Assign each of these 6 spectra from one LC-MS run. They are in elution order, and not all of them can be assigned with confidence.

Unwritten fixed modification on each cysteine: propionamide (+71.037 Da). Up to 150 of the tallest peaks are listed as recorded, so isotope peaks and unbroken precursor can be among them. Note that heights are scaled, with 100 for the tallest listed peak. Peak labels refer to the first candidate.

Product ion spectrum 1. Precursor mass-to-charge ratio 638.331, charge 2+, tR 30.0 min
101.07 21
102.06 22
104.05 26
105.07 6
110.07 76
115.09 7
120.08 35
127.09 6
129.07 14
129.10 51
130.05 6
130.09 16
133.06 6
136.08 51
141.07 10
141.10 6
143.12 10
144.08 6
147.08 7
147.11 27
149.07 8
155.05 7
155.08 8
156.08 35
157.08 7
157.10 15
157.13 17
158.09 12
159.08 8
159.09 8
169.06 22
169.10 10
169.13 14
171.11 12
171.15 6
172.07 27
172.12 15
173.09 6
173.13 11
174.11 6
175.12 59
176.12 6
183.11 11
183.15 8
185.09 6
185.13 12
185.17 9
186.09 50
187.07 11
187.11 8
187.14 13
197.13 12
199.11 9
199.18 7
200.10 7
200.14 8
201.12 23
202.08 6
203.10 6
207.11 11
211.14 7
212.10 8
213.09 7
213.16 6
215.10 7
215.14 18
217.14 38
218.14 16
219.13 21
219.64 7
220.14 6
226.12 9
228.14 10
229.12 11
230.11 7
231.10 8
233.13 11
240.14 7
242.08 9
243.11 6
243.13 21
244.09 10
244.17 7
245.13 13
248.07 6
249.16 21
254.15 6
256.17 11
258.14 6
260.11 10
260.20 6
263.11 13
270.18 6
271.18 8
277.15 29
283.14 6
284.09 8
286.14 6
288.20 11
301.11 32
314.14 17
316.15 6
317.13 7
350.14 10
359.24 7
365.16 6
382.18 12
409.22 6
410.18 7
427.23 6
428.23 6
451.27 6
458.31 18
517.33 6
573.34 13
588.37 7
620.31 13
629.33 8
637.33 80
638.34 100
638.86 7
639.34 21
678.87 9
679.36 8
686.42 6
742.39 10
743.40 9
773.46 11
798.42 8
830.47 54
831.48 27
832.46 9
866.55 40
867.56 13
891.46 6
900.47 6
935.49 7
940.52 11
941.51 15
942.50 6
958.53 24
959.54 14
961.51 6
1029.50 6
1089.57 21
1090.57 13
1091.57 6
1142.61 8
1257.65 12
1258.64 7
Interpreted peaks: y1 at 175.12, y2 at 288.20, y3 at 359.24, y4 at 458.31, y6 at 686.42, y7 at 773.46, y8 at 830.47, y9 at 958.53, y10 at 1089.57, b2 at 186.09, b3 at 317.13, y2-NH3 at 271.18, y9-H2O at 940.52, y9-NH3 at 941.51, b2-NH3 at 169.06, a2 at 158.09, internal GSI-H2O at 240.14, internal GSI at 258.14, internal DVA at 286.14, internal SID at 316.15, Imm-Q at 101.07, Imm-M at 104.05, y1 iso1 at 176.12, y8 iso1 at 831.48, y9 iso1 at 959.54, y10 iso1 at 1090.57
Call: GQMQGSIDVALR via the M+1 peak - confident

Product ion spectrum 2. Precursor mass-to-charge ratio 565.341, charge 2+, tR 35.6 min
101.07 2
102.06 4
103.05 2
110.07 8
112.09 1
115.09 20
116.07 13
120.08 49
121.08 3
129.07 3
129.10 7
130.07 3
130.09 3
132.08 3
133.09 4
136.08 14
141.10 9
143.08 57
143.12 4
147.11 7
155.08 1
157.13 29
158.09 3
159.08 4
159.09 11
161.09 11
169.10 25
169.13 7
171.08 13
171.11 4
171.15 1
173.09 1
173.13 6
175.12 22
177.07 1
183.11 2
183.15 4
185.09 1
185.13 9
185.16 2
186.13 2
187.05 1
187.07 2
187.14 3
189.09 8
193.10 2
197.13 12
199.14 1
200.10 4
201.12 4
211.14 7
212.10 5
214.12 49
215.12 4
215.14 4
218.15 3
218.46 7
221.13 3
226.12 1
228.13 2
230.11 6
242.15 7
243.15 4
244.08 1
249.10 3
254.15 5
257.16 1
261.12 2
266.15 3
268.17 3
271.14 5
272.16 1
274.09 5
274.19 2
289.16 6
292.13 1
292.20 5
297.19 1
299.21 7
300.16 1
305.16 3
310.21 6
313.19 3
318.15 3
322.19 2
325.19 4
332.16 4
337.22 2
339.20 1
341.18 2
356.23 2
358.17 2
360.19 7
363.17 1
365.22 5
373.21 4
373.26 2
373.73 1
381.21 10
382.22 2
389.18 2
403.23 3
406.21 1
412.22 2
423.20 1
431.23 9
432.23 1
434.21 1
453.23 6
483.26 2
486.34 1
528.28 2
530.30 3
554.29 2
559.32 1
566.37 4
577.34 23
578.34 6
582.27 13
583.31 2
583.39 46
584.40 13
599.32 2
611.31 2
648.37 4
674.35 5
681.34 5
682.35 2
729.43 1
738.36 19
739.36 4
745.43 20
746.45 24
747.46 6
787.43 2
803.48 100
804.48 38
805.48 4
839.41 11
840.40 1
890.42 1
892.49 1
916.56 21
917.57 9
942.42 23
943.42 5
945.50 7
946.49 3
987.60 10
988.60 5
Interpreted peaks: y1 at 175.12, y2 at 274.19, y3 at 373.26, y4 at 486.34, y5 at 583.39, y5(2+) at 292.20, y6 at 746.45, y6(2+) at 373.73, y7 at 803.48, y8 at 916.56, y9 at 987.60, b2 at 143.08, b3 at 214.12, y1-NH3 at 158.09, y2-NH3 at 257.16, y3-NH3 at 356.23, y6-NH3 at 729.43, y6-NH3(2+) at 365.22, a2 at 115.09, a3 at 186.13, internal AIG at 242.15, internal PLV at 310.21, internal AAIG at 313.19, internal GYP at 318.15, internal IGYP at 431.23, Imm-R-NH3 at 112.09, Imm-Y at 136.08, b3 iso1 at 215.12, internal IGYP iso1 at 432.23, y5 iso1 at 584.40, y6 iso1 at 747.46, y7 iso1 at 804.48, y7 iso2 at 805.48, y8 iso1 at 917.57, y9 iso1 at 988.60
Call: AAAIGYPLVVR - confident

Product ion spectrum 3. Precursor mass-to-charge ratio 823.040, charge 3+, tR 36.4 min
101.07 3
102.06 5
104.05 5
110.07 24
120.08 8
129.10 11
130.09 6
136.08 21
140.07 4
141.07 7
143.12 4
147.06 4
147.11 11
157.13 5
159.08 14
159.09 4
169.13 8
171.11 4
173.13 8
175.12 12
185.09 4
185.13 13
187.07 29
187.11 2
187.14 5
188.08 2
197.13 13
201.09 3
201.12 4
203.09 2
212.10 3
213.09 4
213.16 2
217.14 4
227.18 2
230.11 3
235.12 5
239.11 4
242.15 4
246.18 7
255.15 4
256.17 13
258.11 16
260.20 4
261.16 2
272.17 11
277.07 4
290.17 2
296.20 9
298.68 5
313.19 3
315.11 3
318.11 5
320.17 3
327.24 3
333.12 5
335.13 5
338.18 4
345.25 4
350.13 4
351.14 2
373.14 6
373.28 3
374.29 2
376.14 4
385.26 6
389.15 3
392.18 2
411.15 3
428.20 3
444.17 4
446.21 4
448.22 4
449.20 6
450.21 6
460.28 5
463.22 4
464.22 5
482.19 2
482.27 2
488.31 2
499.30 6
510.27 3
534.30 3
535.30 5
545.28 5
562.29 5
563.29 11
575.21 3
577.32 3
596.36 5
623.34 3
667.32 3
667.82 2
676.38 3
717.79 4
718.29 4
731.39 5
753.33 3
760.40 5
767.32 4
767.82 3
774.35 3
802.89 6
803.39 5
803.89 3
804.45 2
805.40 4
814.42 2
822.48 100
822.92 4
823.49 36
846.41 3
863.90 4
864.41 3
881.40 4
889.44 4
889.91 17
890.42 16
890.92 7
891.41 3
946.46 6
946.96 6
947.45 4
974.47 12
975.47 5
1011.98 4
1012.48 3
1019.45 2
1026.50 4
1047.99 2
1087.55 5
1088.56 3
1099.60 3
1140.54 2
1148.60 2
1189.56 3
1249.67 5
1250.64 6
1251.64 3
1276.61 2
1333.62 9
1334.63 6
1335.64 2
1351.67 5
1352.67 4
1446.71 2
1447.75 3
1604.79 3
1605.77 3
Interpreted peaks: y1 at 147.11, y2 at 246.18, y3 at 345.25, y3(2+) at 173.13, y4 at 460.28, y5 at 623.34, y6 at 760.40, y7 at 889.44, y8 at 1026.50, y9 at 1189.56, y10 at 1276.61, y11 at 1333.62, y11(2+) at 667.32, y12 at 1446.71, y14 at 1604.79, y14(2+) at 802.89, y15(2+) at 889.91, y16(2+) at 946.46, y17(2+) at 1011.98, b2 at 187.07, b3 at 258.11, b4 at 373.14, b5 at 444.17, b6 at 575.21, y1-H2O at 129.10, y1-NH3 at 130.09, y3-H2O at 327.24, y15-NH3(2+) at 881.40, a2 at 159.08, a3 at 230.11, internal DAM at 318.11, internal CGT at 333.12, internal ADAM at 389.15, internal ICGT at 446.21, Imm-E at 102.06, Imm-M at 104.05, Imm-H at 110.07, Imm-Y at 136.08, b2 iso1 at 188.08, y11(2+) iso1 at 667.82, y14(2+) iso1 at 803.39, y14(2+) iso2 at 803.89, y15(2+) iso1 at 890.42, y15(2+) iso2 at 890.92, y16(2+) iso1 at 946.96, y16(2+) iso2 at 947.45, y17(2+) iso1 at 1012.48, y11 iso1 at 1334.63, y11 iso2 at 1335.64
Call: GEADAMICGTIGSYHEHYDVVK via the M+1 peak - confident

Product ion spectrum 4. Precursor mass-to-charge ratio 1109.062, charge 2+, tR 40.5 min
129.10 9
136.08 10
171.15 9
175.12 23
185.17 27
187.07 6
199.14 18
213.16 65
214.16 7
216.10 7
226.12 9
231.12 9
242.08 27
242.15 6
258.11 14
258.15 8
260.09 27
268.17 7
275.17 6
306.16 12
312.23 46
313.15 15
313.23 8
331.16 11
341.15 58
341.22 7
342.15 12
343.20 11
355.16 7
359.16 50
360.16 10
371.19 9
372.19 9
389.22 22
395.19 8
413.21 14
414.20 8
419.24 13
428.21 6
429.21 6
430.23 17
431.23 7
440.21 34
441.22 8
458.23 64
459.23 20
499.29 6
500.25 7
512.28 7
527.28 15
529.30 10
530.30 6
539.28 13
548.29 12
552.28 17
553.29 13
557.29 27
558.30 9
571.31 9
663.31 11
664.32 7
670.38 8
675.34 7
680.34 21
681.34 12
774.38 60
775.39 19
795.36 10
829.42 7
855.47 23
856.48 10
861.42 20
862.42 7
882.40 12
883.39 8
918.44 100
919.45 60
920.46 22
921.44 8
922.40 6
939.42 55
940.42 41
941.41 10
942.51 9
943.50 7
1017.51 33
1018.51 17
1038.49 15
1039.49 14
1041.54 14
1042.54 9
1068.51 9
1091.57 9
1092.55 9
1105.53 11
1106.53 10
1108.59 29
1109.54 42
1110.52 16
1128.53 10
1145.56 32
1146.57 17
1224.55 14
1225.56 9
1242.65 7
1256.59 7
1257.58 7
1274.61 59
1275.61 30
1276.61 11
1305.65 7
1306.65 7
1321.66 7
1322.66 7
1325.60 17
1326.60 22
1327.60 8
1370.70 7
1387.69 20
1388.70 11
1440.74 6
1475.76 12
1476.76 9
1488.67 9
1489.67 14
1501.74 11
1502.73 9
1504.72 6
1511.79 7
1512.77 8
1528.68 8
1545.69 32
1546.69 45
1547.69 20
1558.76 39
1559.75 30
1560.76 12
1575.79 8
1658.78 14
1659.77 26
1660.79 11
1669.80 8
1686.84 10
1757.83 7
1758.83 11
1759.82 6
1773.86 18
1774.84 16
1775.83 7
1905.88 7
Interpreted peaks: y1 at 175.12, y2 at 306.16, y3 at 419.24, y4 at 548.29, y6 at 774.38, y7 at 861.42, y8 at 918.44, y9 at 1017.51, y10 at 1145.56, y11 at 1274.61, y12 at 1387.69, y13 at 1501.74, y14 at 1558.76, y16 at 1773.86, b2 at 213.16, b3 at 312.23, b5 at 530.30, b8 at 829.42, b9 at 942.51, y10-NH3 at 1128.53, y11-H2O at 1256.59, y15-NH3 at 1669.80, a2 at 185.17, internal IEQ at 371.19, internal GNIE at 414.20, b2 iso1 at 214.16, b3 iso1 at 313.23, y6 iso1 at 775.39, y7 iso1 at 862.42, y9 iso1 at 1018.51, y10 iso1 at 1146.57, y11 iso1 at 1275.61, y11 iso2 at 1276.61, y12 iso1 at 1388.70, y13 iso1 at 1502.73, y14 iso1 at 1559.75, y14 iso2 at 1560.76
Call: IVVMSQGNIEQVGSPEEIMR via the M+1 peak - confident

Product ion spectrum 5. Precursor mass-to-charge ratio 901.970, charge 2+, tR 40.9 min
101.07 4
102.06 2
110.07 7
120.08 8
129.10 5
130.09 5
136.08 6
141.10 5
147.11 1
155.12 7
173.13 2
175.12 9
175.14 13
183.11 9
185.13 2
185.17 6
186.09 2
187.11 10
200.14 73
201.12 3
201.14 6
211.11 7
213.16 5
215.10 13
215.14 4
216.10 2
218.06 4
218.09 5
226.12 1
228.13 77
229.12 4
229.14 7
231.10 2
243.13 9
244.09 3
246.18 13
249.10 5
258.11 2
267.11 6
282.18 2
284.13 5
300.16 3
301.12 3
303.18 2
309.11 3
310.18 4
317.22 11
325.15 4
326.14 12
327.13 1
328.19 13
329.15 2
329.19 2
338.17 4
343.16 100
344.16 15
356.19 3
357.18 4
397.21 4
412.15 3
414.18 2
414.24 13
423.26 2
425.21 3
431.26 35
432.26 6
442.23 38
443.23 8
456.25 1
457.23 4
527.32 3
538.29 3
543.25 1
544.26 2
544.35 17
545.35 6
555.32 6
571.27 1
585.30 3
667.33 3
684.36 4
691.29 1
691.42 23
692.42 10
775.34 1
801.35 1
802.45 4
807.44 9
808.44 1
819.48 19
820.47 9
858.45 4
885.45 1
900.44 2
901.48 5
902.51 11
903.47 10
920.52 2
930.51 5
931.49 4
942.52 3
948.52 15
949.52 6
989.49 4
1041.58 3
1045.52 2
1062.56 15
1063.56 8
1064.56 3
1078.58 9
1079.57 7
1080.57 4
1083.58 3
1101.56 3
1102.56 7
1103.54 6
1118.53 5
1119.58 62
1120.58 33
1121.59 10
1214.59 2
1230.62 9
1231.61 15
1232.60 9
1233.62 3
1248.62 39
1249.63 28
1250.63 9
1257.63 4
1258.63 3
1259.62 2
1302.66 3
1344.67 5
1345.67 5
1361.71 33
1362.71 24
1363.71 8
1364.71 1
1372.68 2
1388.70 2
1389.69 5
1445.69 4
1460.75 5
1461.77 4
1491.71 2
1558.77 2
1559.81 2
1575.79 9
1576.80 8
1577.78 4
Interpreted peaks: y1 at 175.12, y2 at 303.18, y7 at 858.45, y8 at 989.49, y9 at 1118.53, y10 at 1231.61, y11 at 1302.66, y12 at 1389.69, b2 at 215.10, y10-NH3 at 1214.59, a2 at 187.11, Imm-Q at 101.07, Imm-E at 102.06
Call: VDVVSALEMEQAVQQR via the M+1 peak - tentative

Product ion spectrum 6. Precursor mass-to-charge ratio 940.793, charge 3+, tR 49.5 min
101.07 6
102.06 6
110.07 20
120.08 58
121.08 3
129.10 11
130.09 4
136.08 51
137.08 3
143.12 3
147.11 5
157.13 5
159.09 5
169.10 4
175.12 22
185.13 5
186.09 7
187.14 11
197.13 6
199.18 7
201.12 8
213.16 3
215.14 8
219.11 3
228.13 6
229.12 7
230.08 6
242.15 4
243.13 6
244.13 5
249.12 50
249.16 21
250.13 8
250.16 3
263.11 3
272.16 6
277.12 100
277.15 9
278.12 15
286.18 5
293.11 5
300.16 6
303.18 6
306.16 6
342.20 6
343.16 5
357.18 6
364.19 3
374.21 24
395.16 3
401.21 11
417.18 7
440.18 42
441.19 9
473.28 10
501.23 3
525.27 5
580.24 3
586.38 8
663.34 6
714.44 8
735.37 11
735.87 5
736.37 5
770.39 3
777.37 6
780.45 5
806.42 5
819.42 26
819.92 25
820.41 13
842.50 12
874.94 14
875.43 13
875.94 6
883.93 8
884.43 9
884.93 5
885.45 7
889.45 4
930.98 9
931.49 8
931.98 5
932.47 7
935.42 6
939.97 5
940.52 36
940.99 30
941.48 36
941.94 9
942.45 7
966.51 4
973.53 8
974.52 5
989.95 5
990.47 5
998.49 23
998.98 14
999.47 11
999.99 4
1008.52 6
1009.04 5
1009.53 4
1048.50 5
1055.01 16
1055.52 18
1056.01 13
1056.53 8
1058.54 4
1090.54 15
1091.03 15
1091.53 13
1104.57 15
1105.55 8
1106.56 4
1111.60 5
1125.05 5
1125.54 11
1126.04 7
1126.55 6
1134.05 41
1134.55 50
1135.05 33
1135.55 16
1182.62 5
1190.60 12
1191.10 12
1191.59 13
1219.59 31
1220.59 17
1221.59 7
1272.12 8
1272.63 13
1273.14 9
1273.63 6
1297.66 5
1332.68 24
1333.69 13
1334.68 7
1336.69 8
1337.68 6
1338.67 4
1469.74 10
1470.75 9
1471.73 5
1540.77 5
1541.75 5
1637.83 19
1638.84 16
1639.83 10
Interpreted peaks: y1 at 175.12, y2 at 303.18, y3 at 374.21, y4 at 473.28, y5 at 586.38, y7 at 842.50, y8 at 973.53, y9 at 1104.57, y10 at 1219.59, y11 at 1332.68, y12 at 1469.74, y12(2+) at 735.37, y13 at 1540.77, y14 at 1637.83, y14(2+) at 819.42, y15(2+) at 883.93, y17(2+) at 998.49, y18(2+) at 1055.01, y19(2+) at 1090.54, y20(2+) at 1134.05, y21(2+) at 1190.60, y22(2+) at 1272.12, b2 at 277.12, b3 at 440.18, y15-H2O(2+) at 874.94, y17-NH3(2+) at 989.95, y20-H2O(2+) at 1125.05, y20-NH3(2+) at 1125.54, b7-H2O at 806.42, a2 at 249.12, internal AL-CO at 157.13, internal PA at 169.10, internal AL at 185.13, internal IS at 201.12, internal LV at 213.16, internal LN at 228.13, internal ID at 229.12, internal ND at 230.08, internal QL at 242.15, internal YI-CO at 249.16, internal ISA at 272.16, internal YI at 277.15, internal EY at 293.11, internal PAH at 306.16, internal LND at 343.16, internal YIS at 364.19, Imm-Q at 101.07, Imm-E at 102.06, Imm-H at 110.07, Imm-F at 120.08, Imm-Y at 136.08, Imm-F iso1 at 121.08, Imm-Y iso1 at 137.08, a2 iso1 at 250.13, internal YI-CO iso1 at 250.16, b2 iso1 at 278.12, b3 iso1 at 441.19, y12(2+) iso1 at 735.87, y12(2+) iso2 at 736.37, y14(2+) iso1 at 819.92, y14(2+) iso2 at 820.41, y15-H2O(2+) iso1 at 875.43, y15-H2O(2+) iso2 at 875.94, y15(2+) iso1 at 884.43, y15(2+) iso2 at 884.93, y17(2+) iso1 at 998.98, y17(2+) iso2 at 999.47, y18(2+) iso1 at 1055.52, y18(2+) iso2 at 1056.01, y19(2+) iso1 at 1091.03, y19(2+) iso2 at 1091.53, y20-NH3(2+) iso1 at 1126.04, y20-NH3(2+) iso2 at 1126.55, y20(2+) iso1 at 1134.55, y20(2+) iso2 at 1135.05, y20(2+) iso3 at 1135.55, y21(2+) iso1 at 1191.10, y21(2+) iso2 at 1191.59, y10 iso1 at 1220.59, y10 iso2 at 1221.59, y22(2+) iso1 at 1272.63, y11 iso1 at 1333.69, y11 iso2 at 1334.68, y12 iso1 at 1470.75, y14 iso1 at 1638.84, y14 iso2 at 1639.83
Call: FEYISALNDEPAHIDMMQQLVAQR via the M+1 peak - confident

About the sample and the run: The protease here was trypsin. Spectrometer: Q Exactive.